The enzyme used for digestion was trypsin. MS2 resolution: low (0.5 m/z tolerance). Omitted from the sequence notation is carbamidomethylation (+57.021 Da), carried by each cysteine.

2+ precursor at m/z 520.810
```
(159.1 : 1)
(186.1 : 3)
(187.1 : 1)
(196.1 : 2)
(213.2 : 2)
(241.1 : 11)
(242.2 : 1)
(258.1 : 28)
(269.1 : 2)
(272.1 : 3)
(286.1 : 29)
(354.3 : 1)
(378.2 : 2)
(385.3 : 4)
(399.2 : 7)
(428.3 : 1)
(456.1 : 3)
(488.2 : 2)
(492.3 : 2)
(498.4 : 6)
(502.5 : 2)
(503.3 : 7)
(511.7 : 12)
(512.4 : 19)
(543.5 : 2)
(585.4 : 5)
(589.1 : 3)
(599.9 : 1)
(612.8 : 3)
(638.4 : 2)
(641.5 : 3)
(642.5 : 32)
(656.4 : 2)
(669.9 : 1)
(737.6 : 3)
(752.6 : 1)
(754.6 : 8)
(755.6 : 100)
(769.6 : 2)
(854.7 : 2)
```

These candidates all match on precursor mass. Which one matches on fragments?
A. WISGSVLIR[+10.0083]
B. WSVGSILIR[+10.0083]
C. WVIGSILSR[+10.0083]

C (WVIGSILSR[+10.0083]). Ion types: b and y; matched: 1 for A, 1 for B and 14 for C.

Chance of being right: 99%
Ions assigned: 755.6 y7 | 642.5 y6 | 286.1 b2 | 258.1 a2 | 511.7 precursor-H2O^2 | 241.1 y4-H2O^2 or y4-NH3^2 | 399.2 b3 | 498.4 y4 | 585.4 y5 | 385.3 y3 | 272.1 y2 | 456.1 b4 | 737.6 y7-H2O | 854.7 y8 | 769.6 b7